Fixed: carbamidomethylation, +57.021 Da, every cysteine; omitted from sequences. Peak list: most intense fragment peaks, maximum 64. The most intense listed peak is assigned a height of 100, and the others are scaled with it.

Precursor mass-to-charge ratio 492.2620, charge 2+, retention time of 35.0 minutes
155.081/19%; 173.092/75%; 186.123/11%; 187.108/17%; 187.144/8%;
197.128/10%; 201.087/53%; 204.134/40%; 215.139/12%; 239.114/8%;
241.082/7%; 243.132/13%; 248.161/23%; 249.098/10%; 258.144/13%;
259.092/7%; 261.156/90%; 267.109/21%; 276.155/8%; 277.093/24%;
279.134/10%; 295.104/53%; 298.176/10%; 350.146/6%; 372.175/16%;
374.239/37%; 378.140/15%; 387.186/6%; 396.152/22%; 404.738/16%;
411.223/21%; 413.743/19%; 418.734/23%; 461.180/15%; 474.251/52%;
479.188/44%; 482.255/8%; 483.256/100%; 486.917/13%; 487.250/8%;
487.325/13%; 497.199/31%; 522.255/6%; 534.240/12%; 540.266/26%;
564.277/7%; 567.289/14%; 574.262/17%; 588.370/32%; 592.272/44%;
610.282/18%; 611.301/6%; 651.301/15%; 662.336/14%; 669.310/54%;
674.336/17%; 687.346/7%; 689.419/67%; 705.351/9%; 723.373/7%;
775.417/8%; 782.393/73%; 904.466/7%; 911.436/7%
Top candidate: [+27.9949]-EHTTIIGGK - highly likely, 90%
PTMs: formylation on the N-terminus | Calculated mass: 982.5084 Da | Mass error: +1.1 ppm | Explained intensity: 52% | From protein: Chaperonin GroEL (groEL, O67943) | Taxon: Aquifex aeolicus | Precursor neutral mass: 982.509 Da
What each peak is:
mz,ion
186.123,y2-H2O
187.108,y2-NH3
187.144,int TI-CO
197.128,int TI-H2O
204.134,y2
215.139,int TI
239.114,int HT
261.156,y3
267.109,a2
277.093,b2-H2O
295.104,b2
374.239,y4
378.140,b3-H2O
396.152,b3
404.738,y8-H2O²⁺
413.743,y8²⁺
479.188,b4-H2O
483.256,prec-H2O²⁺
487.325,y5
497.199,b4
588.370,y6
592.272,b5-H2O
610.282,b5
689.419,y7
705.351,b6-H2O
723.373,b6

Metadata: Sample: Aquifex aeolicus. Cleaved with trypsin. Spectra were acquired by HCD fragmentation; the instrument was Q Exactive.